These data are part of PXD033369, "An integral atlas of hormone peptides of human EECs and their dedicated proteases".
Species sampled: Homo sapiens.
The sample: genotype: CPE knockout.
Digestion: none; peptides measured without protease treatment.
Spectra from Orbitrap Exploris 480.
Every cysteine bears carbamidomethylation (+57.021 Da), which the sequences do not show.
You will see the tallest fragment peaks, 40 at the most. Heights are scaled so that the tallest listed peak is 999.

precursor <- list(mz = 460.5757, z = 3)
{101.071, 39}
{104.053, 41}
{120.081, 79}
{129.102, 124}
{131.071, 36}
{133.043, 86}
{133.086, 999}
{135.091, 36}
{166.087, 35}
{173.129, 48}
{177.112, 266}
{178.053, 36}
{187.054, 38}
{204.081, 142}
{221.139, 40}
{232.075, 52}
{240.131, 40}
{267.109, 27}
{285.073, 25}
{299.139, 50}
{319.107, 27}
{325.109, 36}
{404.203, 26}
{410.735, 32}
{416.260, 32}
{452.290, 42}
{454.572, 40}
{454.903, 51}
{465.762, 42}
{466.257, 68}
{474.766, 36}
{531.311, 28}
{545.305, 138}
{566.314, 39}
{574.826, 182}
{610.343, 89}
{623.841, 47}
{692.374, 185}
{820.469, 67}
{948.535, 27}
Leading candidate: CASIQKFGERAL, almost certain
PTMs: only the fixed ones | Chemical formula: C59H98N18O18S | Theoretical neutral mass: 1378.7027 Da | Precursor mass error: +1.8 ppm | Backbone bonds with an ion: 7 of 11 | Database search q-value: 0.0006 | Precursor neutral mass: 1378.705 Da
Assigned peaks:
y5: 545.31
y6: 692.37
y7: 820.47
y7++: 410.74
y8: 948.54
y8++: 474.77
y9++: 531.31
y10++: 574.83
y11++: 610.34
b2: 232.08
b3: 319.11
y8-H2O++: 465.76
y8-NH3++: 466.26
y10-NH3++: 566.31
a1: 133.04
a2: 204.08
parent-H2O+++: 454.57
parent-NH3+++: 454.90
immonium Q: 101.07
immonium F: 120.08